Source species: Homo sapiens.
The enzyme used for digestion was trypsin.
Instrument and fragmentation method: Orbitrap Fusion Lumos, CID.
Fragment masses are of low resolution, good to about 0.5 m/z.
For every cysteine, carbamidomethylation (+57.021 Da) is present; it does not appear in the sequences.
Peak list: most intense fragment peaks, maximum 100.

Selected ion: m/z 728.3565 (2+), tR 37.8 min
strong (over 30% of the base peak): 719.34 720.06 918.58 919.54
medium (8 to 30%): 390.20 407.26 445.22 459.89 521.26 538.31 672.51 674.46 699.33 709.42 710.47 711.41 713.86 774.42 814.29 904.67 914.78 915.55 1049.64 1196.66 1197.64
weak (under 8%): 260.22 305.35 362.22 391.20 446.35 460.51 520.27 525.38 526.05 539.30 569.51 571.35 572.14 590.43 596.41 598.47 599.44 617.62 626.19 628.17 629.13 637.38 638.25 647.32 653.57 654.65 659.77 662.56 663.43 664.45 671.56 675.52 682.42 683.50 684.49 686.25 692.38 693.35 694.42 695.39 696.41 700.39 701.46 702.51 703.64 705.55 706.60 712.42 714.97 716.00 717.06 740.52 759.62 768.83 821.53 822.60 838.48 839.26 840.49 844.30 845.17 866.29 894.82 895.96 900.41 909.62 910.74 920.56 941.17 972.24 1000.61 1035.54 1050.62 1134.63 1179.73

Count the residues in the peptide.
13 amino acid residues.

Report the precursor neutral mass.
1454.698 Da, which is the difference m/z − 1.00728 multiplied by 2.

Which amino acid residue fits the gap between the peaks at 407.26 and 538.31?
Observed difference: 131.05. Matching residue: methionine (M). Residue mass: 131.04.

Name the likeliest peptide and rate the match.
QMFMPFGNVVSAK
Match confidence: 99%
Alternative assignments: none close

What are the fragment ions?
- b2, 260.22
- y3, 305.35
- b3-NH3, 390.20
- b3-NH3 isotope, 391.20
- b3, 407.26
- y9++, 459.89
- b4-H2O, 520.27
- b4-NH3, 521.26
- b4, 538.31
- b4 isotope, 539.30
- y7, 674.46
- y7 isotope, 675.52
- precursor-H2O++, 719.34
- y8, 821.53
- y9, 918.58
- y9 isotope, 919.54
- b9-NH3, 1035.54
- y10, 1049.64
- y10 isotope, 1050.62
- b10-NH3, 1134.63
- y11, 1196.66
- y11 isotope, 1197.64

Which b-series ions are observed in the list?
b2, b3 and b4.

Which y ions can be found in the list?
y3, y7, y8, y9, y10 and y11.

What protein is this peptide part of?
CUGBP Elav-like family member 1 (CELF1, Q92879), residues 419 to 431.